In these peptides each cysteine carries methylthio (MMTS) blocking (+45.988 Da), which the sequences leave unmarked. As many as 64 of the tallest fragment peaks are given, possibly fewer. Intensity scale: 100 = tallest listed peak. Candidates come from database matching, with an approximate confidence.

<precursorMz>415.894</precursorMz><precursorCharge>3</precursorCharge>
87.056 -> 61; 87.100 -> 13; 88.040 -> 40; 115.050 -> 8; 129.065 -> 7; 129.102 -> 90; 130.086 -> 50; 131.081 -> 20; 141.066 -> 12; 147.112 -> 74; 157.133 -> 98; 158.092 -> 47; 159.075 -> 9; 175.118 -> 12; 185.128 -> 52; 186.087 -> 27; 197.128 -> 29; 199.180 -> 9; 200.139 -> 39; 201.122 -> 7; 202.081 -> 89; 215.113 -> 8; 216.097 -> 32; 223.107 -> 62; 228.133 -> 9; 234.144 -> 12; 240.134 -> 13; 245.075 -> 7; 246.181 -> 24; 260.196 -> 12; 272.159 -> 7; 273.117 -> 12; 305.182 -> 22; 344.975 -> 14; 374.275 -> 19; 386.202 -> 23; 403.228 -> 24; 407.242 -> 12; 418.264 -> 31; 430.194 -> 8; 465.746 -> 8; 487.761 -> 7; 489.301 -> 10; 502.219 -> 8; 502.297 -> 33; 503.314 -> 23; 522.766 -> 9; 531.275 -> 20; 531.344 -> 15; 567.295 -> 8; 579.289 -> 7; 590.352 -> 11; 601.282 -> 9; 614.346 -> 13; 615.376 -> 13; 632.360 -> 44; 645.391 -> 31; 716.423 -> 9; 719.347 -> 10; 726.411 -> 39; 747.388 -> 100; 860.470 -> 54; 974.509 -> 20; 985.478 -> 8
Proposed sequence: LASNLDEEKVK [99%]
Explained intensity: 51%; Bonds covered: 9 of 10; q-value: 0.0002; From protein: Protein SCP160 (SCP160, P06105); Residues: 323-333; Organism: Saccharomyces cerevisiae; Order not fixed by the main ion series: L1-A2
Fragment assignments:
147.112,y1
246.181,y2
374.275,y3
503.314,y4
632.360,y5
747.388,y6
860.470,y7
974.509,y8
487.761,y8^2
531.275,y9^2
185.128,b2
272.159,b3
386.202,b4
129.102,y1-18
130.086,y1-17
614.346,y5-18
522.766,y9-17^2
157.133,a2
273.117,int. ASN
430.194,int. SNLD
87.056,imm. N
88.040,imm. D

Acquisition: Sample organism: Saccharomyces cerevisiae. Protease for the digest: trypsin. Note that the instrument was Q Exactive.